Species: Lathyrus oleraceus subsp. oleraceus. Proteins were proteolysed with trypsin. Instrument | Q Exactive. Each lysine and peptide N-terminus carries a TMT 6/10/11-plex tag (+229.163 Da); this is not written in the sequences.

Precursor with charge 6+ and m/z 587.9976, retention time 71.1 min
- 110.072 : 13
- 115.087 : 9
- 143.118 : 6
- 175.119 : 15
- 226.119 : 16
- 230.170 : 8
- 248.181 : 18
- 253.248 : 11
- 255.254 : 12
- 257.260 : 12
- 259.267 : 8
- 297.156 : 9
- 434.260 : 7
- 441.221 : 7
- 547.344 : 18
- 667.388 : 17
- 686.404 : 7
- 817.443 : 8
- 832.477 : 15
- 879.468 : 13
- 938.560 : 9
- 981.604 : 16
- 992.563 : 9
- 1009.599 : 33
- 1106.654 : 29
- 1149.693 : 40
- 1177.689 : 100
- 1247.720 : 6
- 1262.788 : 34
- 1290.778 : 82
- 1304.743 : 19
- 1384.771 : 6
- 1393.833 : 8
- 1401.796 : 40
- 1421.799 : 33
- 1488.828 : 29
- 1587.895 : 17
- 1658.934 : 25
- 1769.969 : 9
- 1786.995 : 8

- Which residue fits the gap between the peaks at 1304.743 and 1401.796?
  A residue mass of 97.053, that of proline (P), matches the observed gap of 97.053.

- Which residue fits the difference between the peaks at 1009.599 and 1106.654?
  The step is 97.055; proline (P) has residue mass 97.053 and matches it.

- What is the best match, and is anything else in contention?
  GDRLPLGAPALMMSPQAVSPGLVRPDLLHER
Reliability: 99%

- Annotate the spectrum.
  [(110.072, "imm H"), (175.119, "y1"), (226.119, "int. PQ"), (230.170, "tag ion"), (297.156, "int. PQA"), (441.221, "y3"), (667.388, "y5"), (879.468, "y7"), (938.560, "b7"), (981.604, "a8"), (1009.599, "b8"), (1106.654, "b9"), (1149.693, "a10"), (1177.689, "b10"), (1247.720, "y10"), (1290.778, "b11"), (1304.743, "y11"), (1384.771, "y12-NH3"), (1401.796, "y12"), (1488.828, "y13"), (1587.895, "y14"), (1658.934, "y15"), (1769.969, "y16-NH3"), (1786.995, "y16")]

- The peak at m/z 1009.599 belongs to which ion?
  The peak at m/z 1009.599 is the ion b8, which here means the first 8 residues (GDRLPLGA), charge 1+.

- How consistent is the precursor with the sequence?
  The calculated m/z is 587.9934, so the error is +7.2 ppm.

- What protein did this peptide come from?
  Oil body-associated protein 2A (KIW84_015179, A0A9D5BQ22, Pisum sativum), residues 162 to 192.